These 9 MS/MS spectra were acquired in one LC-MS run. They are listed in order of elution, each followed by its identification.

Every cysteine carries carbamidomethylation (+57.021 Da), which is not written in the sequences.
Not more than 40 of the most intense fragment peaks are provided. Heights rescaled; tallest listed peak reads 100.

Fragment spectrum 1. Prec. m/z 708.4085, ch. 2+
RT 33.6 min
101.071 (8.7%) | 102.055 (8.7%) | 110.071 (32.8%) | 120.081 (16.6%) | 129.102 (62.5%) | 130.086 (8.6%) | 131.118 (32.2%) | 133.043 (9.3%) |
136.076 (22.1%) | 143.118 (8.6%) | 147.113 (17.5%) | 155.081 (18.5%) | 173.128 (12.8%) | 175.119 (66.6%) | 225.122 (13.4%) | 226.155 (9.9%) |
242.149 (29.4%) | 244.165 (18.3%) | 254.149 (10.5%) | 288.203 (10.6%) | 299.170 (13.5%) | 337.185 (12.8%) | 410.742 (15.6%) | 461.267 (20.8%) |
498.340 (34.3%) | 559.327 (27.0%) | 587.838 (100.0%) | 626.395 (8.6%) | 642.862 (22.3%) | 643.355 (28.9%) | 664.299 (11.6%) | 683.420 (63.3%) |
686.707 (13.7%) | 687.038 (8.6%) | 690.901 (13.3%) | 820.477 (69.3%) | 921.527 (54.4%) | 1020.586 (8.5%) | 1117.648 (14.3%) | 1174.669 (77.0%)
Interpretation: LQGPVTHGQPLIR, probability 99%
Fragment matches: imm Q 101.071; imm H 110.071; internal GP 155.081; y1 175.119; b2-NH3 225.122; b2 242.149; internal GPV 254.149; y2 288.203; b3 299.170; y7^2+ 410.742; y8^2+ 461.267; y4 498.340; y10^2+ 559.327; y11^2+ 587.838; y5 626.395; y12-H2O^2+ 642.862; y12-NH3^2+ 643.355; y6 683.420; y7 820.477; y8 921.527; y9 1020.586; y10 1117.648; y11 1174.669

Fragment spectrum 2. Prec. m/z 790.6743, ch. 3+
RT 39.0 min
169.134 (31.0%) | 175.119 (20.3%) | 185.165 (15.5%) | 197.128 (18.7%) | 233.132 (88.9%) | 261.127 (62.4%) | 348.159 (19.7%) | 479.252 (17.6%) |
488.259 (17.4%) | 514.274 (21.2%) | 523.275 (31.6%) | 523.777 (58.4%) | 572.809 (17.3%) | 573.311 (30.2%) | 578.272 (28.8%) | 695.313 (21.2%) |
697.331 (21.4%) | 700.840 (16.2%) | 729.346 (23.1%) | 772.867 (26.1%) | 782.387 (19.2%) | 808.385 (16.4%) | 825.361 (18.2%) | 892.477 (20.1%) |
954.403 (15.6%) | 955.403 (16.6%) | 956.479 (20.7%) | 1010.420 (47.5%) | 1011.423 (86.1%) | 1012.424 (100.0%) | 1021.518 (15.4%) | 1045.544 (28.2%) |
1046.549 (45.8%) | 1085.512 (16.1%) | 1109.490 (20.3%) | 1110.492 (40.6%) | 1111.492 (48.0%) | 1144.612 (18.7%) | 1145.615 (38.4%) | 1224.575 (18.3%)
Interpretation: M(ox)LSCSCASGPAFEGAHIAQGM(ox)R, probability 90%
Fragment matches: y1 175.119; b2-CH4SO 197.128; a2 233.132; b2 261.127; b3 348.159; y5-CH4SO 514.274; y5 578.272; y13^2+ 700.840; y14^2+ 729.346; y15^2+ 772.867; y16^2+ 808.385; y9-CH4SO 892.477; y9 956.479; y10-CH4SO 1021.518; y10 1085.512
Probable co-eluting peptide: LHHLVETSGAVIVGEETCTGTR [z=3] - y6 695.313; y9 1010.420; b10 1045.544; y10 1109.490; b11 1144.612

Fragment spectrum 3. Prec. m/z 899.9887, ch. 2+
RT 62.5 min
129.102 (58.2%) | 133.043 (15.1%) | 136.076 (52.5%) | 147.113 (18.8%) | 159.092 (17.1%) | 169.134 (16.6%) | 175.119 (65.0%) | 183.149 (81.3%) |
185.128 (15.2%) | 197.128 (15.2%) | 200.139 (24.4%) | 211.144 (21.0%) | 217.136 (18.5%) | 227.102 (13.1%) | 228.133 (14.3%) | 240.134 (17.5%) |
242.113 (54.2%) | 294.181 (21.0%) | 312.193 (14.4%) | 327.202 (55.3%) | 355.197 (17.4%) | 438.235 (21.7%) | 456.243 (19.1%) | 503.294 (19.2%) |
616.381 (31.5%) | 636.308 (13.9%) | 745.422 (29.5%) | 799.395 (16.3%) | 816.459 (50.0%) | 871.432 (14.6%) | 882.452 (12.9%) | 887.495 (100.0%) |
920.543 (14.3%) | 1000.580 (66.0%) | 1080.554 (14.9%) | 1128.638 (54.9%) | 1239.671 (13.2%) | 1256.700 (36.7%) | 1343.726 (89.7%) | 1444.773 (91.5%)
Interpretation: SGPITSQQIAAELNLTR, probability 99%
Fragment matches: y1 175.119; internal PI-CO 183.149; internal IA 185.128; internal LN-CO 200.139; internal PI 211.144; internal LN 228.133; b3 242.113; internal PIT-H2O 294.181; internal PIT 312.193; a4 327.202; b4 355.197; b5-H2O 438.235; b5 456.243; y4 503.294; y5 616.381; y6 745.422; b8 799.395; y7 816.459; y8 887.495; y9 1000.580; y10 1128.638; y11-NH3 1239.671; y11 1256.700; y12 1343.726; y13 1444.773

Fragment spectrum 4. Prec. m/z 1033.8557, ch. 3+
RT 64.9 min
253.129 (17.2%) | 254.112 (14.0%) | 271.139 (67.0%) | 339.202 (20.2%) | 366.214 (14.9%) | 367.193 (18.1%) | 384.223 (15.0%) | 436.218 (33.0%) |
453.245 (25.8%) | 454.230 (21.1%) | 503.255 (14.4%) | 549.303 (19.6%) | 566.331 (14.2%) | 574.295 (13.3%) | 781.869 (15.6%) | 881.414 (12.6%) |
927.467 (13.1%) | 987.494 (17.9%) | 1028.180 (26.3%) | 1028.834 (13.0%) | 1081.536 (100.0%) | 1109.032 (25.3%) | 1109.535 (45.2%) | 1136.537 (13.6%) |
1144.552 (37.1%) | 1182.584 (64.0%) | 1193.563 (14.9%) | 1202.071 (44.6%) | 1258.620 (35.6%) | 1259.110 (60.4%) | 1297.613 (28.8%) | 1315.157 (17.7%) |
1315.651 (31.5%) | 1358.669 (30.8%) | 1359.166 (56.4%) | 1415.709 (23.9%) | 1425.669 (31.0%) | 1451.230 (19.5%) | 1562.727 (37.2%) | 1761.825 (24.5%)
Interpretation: QAALSLLDAGADVIAQHQDTPGPQQAAQER, probability 99%
Fragment matches: b3-H2O 253.129; b3-NH3 254.112; b3 271.139; b4-H2O 366.214; b4-NH3 367.193; b4 384.223; b5-H2O 453.245; b5-NH3 454.230; y4 503.255; b6-H2O 566.331; y5 574.295; y14^2+ 781.869; y16^2+ 881.414; y8 927.467; y18^2+ 987.494; parent-NH3^3+ 1028.180; y10 1081.536; y21^2+ 1109.032; b12-NH3 1109.535; y22^2+ 1144.552; y11 1182.584; y23-NH3^2+ 1193.563; y23^2+ 1202.071; y24^2+ 1258.620; y12 1297.613; y25^2+ 1315.157; y25^2+ isotope 1315.651; y26^2+ 1358.669; y26^2+ isotope 1359.166; y13 1425.669; y14 1562.727; y16 1761.825

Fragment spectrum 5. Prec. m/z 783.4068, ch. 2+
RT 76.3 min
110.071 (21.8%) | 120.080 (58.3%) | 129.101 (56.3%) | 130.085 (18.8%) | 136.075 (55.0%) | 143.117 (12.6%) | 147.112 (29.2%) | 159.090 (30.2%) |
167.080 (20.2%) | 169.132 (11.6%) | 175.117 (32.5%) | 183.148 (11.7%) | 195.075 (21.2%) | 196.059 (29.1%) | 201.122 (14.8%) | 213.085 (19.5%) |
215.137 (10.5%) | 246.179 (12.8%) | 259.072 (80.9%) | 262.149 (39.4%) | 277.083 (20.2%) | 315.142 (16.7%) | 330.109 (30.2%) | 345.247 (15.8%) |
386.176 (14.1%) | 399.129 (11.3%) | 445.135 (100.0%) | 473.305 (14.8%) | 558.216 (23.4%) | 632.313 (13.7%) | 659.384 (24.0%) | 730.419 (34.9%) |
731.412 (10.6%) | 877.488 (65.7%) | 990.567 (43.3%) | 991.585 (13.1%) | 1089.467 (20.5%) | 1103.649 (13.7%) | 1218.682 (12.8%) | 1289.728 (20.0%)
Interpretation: EM(ox)ADLLFAWQVVK, probability 99%
Fragment matches: imm F 120.080; y1-H2O 129.101; y1-NH3 130.085; y1 147.112; imm W 159.090; b2-CH4SO 213.085; y2 246.179; b2-H2O 259.072; b2 277.083; internal WQ 315.142; b3-H2O 330.109; y3 345.247; internal AWQ 386.176; b4-H2O 445.135; y4 473.305; b5-H2O 558.216; y5 659.384; y6 730.419; y7 877.488; y8 990.567; y9 1103.649; y10 1218.682; y11 1289.728

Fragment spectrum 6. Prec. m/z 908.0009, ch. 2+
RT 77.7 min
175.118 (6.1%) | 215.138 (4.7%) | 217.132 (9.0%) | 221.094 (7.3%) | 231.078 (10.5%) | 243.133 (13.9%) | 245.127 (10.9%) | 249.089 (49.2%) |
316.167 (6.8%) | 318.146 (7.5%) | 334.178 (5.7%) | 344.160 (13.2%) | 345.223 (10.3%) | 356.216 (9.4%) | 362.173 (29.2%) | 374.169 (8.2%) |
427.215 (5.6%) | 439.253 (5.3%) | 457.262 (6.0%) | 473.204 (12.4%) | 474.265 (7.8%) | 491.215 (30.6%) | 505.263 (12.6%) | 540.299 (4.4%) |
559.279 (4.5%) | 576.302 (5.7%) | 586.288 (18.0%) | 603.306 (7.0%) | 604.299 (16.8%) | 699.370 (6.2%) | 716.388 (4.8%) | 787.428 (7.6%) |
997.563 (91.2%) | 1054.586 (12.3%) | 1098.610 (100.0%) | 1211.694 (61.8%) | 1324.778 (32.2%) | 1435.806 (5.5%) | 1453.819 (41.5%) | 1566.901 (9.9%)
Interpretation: M(ox)TIELITPIAIEEGLR, probability 99%
Fragment matches: y1 175.118; internal TI 215.138; a2 221.094; b2-H2O 231.078; internal IE 243.133; b2 249.089; a3 334.178; b3-H2O 344.160; y3 345.223; internal IEL 356.216; b3 362.173; b4-CH4SO 427.215; internal TIEL 457.262; b4-H2O 473.204; y4 474.265; b4 491.215; b5-CH4SO 540.299; a5 576.302; b5-H2O 586.288; y5 603.306; b5 604.299; b6-H2O 699.370; y6 716.388; y7 787.428; y9 997.563; y10 1098.610; y11 1211.694; y12 1324.778; y13-H2O 1435.806; y13 1453.819; y14 1566.901

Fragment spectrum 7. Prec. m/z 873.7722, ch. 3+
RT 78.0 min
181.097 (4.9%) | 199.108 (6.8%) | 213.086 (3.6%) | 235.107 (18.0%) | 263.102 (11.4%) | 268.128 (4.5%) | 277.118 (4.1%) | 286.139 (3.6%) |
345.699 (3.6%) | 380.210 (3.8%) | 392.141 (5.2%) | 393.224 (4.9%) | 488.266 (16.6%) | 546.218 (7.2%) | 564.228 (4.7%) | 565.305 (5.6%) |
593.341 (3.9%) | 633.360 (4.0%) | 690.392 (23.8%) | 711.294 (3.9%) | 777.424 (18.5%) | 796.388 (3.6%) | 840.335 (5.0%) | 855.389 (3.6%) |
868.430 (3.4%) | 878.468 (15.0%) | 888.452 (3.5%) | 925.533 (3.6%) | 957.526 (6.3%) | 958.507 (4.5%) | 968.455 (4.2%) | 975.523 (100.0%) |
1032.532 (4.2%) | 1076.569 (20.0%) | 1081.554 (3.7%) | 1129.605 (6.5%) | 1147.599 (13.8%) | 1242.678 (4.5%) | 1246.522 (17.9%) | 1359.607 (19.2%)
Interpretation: DFETAFEKYDLLATPTSPTVAFR, probability 99%
Fragment matches: internal TP-H2O 181.097; internal TP 199.108; a2 235.107; b2 263.102; internal PTS-H2O 268.128; internal FE 277.118; internal PTS 286.139; y6^2+ 345.699; y7-H2O^2+ 380.210; b3 392.141; y3 393.224; y9^2+ 488.266; b5-H2O 546.218; b5 564.228; y11-H2O^2+ 565.305; y5 593.341; y6 690.392; b6 711.294; y7 777.424; b7 840.335; y8 878.468; y9 975.523; y10 1076.569; y11-H2O 1129.605; y11 1147.599; y12-H2O 1242.678; b10 1246.522; b11 1359.607

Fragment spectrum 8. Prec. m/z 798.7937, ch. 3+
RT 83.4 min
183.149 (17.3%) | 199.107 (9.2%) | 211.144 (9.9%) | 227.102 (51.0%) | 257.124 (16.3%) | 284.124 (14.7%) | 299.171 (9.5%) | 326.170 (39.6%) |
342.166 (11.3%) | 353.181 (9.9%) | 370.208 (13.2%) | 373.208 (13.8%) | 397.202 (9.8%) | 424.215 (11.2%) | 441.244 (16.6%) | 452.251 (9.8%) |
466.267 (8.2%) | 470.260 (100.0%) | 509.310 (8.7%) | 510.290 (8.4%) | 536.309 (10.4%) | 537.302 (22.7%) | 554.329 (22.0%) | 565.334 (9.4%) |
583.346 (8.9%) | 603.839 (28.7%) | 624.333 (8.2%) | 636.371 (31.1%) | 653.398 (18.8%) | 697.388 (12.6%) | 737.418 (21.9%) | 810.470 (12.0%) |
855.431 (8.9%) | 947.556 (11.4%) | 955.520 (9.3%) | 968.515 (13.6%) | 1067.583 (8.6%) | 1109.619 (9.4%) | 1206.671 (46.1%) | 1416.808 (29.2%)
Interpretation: AANLALVPEVPLPGELLNLPPEK, probability 99%
Fragment matches: internal PL-CO 183.149; internal PE-CO 199.107; internal PL 211.144; internal PE 227.102; b3 257.124; internal PGE 284.124; internal ANL 299.171; internal VPE 326.170; b4-NH3 353.181; b4 370.208; y3 373.208; b5-NH3 424.215; b5 441.244; y4-H2O 452.251; y4 470.260; internal PGELL 510.290; internal PEVPL 536.309; b6-NH3 537.302; b6 554.329; y5-H2O 565.334; y5 583.346; y11^2+ 603.839; internal PGELLN 624.333; b7-NH3 636.371; b7 653.398; y6 697.388; y7 810.470; y10 1109.619; y11 1206.671; y13 1416.808

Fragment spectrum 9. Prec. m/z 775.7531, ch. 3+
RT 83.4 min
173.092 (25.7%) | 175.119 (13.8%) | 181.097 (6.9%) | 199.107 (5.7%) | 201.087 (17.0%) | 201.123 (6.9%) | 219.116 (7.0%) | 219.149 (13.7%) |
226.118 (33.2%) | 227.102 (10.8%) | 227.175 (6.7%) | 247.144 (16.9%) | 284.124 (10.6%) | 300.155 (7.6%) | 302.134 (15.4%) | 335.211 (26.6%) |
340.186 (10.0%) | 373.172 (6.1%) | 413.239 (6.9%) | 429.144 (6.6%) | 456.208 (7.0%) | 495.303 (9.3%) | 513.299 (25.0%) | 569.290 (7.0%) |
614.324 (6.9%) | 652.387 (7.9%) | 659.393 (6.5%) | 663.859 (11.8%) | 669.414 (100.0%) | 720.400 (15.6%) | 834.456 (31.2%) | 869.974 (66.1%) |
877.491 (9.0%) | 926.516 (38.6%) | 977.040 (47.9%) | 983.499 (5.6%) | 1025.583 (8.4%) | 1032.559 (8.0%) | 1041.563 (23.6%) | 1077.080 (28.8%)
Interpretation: ATAETLADLLVSDLAGDGPALRR, probability 99%
Fragment matches: b2 173.092; y1 175.119; internal AE 201.087; b3-H2O 226.118; internal LL 227.175; internal TAE-H2O 284.124; internal LAD 300.155; internal TAE 302.134; y6^2+ 335.211; b4 373.172; internal LADL 413.239; b5-H2O 456.208; y10^2+ 513.299; b6-H2O 569.290; y12^2+ 614.324; y6-NH3 652.387; y13^2+ 663.859; y6 669.414; y14^2+ 720.400; y16^2+ 834.456; y17^2+ 869.974; y18^2+ 926.516; y19^2+ 977.040; y10 1025.583; y20-H2O^2+ 1032.559; y20^2+ 1041.563; y21^2+ 1077.080

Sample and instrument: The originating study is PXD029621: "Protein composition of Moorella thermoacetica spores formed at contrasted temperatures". organism=Moorella thermoacetica ATCC 39073. Recorded for this sample: strain: ATCC 39073; material: spores; treatment: sporulation at 55 °C; medium: meat liver agar; extract: total spore protein extract. The digesting enzyme was trypsin. Mass spectrometer: Exactive Plus. Fragmentation method: HCD.